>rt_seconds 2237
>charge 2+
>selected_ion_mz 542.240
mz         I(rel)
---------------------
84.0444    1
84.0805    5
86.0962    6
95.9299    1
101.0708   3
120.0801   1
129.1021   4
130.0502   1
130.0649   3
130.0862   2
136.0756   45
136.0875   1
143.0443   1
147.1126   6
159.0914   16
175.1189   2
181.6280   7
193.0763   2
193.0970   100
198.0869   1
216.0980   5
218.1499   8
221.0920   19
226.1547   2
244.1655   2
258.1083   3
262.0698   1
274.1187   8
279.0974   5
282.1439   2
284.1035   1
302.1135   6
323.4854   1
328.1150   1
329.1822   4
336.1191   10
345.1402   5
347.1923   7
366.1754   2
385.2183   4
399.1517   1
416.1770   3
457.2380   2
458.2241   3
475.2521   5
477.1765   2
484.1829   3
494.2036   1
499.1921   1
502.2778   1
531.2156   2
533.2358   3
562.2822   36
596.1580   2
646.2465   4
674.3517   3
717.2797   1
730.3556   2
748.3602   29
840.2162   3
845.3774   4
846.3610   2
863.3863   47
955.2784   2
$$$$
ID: GYDWSQEAK
Chance of being right: 0.99
Next best: n/a
Modified residues: none; Matched intensity: 86%; Bonds covered: 7 of 8; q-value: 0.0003; Neutral mass: 1082.465 Da
Peak labels: y1 147.1126; y2 218.1499; y3 347.1923; y4 475.2521; y5 562.2822; y6 748.3602; y7 863.3863; b2 221.0920; b3 336.1191; y1-H2O 129.1021; y1-NH3 130.0862; y3-H2O 329.1822; y4-H2O 457.2380; y4-NH3 458.2241; y6-H2O 730.3556; y6-NH3^2+ 366.1754; y7-H2O 845.3774; y7-NH3 846.3610; a2 193.0970; precursor-H2O^2+ 533.2358; internal-SQ-H2O 198.0869; internal-SQ 216.0980; internal-QE 258.1083; internal-WS 274.1187; internal-YD 279.0974; internal-DW 302.1135; internal-SQE 345.1402; internal-SQEA 416.1770; internal-WSQE 531.2156; immonium E-H2O 84.0444; immonium K-NH3 84.0805; immonium Q 101.0708; immonium Y 136.0756; immonium W 159.0914

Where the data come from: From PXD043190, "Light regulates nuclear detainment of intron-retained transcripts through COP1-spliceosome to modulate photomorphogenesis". The sample material stems from Arabidopsis thaliana. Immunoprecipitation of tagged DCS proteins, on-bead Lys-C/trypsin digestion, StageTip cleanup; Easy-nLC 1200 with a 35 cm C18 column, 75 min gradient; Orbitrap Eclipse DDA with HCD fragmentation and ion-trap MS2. Conditions of this sample: genotype: DCS2 overexpression (YFP tag); treatment: immunoprecipitation bait DCS2 (YFP tag). Digestion was done with trypsin. Fragmentation used: HCD.